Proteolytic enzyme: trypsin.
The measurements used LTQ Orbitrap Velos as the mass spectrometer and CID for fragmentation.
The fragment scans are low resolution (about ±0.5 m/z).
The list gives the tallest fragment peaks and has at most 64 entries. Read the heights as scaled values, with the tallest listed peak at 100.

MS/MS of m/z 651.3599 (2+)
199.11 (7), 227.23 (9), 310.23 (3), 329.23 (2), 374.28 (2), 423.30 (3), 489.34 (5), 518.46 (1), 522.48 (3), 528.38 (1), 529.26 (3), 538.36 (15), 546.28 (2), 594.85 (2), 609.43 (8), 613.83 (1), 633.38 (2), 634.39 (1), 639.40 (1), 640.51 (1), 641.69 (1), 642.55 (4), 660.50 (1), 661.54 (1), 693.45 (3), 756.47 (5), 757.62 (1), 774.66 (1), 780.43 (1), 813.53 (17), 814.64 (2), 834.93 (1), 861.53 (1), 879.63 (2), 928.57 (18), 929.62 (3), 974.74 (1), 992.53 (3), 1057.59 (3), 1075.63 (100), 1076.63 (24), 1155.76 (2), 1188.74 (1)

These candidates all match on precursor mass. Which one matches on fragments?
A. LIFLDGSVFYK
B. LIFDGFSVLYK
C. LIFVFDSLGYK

Answer: B

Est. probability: 0.99
Fragment annotation: 310.23 y2 +YK, 423.30 y3 +L, 522.48 y4 +V, 609.43 y5 +S, 756.47 y6 +F, 813.53 y7 +G, 928.57 y8 +D, 1075.63 y9 +F, 538.36 y9++, 227.23 b2 +LI, 489.34 b4 +FD, 546.28 b5 +G, 693.45 b6 +F, 780.43 b7 +S, 992.53 b9 +VL, 1155.76 b10 +Y, 1057.59 y9-H2O, 528.38 b5-H2O, 861.53 b8-H2O, 199.11 a2, 642.55 p-H2O++, 757.62 y6 isotope, 814.64 y7 isotope, 929.62 y8 isotope, 1076.63 y9 isotope